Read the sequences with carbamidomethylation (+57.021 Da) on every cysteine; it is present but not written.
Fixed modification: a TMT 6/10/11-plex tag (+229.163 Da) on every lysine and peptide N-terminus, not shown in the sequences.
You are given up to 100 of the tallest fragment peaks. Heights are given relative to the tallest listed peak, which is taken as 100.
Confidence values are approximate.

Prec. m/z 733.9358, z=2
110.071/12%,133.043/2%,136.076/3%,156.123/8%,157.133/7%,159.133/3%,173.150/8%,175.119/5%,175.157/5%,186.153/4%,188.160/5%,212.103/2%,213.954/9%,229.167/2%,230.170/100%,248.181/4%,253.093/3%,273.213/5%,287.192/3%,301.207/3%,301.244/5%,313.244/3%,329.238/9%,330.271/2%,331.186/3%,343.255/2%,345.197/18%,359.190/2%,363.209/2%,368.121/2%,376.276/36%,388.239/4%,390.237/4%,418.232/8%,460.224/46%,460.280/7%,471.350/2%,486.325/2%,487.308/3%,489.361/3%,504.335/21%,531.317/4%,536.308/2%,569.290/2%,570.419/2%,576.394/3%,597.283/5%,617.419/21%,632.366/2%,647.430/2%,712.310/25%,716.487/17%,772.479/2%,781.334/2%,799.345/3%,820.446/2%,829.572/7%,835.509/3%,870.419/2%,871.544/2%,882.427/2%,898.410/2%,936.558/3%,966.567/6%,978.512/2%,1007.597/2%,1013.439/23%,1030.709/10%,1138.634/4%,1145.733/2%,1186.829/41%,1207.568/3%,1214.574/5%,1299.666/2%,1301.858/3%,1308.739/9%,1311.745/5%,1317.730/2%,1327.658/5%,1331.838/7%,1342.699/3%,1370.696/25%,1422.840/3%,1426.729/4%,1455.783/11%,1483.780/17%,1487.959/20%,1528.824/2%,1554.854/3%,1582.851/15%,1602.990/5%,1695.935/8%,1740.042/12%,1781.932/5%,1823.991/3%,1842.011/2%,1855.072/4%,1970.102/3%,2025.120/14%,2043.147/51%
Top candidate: VMATTSASLK - 90%
Modifications: only the fixed ones
Elemental formula: C58[13C]8H117N13[15N]2O19S
Share of listed intensity explained: 23%
Cleavages seen: 8 of 9
Protein: CAP-Gly domain-containing linker protein 1 (CLIP1, P30622)
Protein's organism: Homo sapiens
Measured neutral mass: 1465.857 Da
Order not shown by the fragments: T5-S6
Fragment matches: {"whole tag": 230.170, "a1": 301.244, "b1": 329.238, "y1": 376.276, "b2": 460.280, "y2-H2O": 471.350, "y2": 489.361, "b3": 531.317, "y3": 576.394, "b4": 632.366, "y4": 647.430, "b6": 820.446, "y6": 835.509, "y7": 936.558, "b8": 978.512, "y8": 1007.597, "y9": 1138.634}

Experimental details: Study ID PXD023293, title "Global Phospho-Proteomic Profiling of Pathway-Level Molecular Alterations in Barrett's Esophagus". Organism of origin: Homo sapiens. The sample: material: esophageal biopsy; multiplexed: Barrett's esophagus, paired adjacent normal and non-Barrett's control biopsies. Enzyme used for proteolysis: trypsin. Tandem mass spectra were obtained on Q Exactive HF-X. Fragment m/z values are singly charged equivalents where a charge could be assigned, and as recorded otherwise.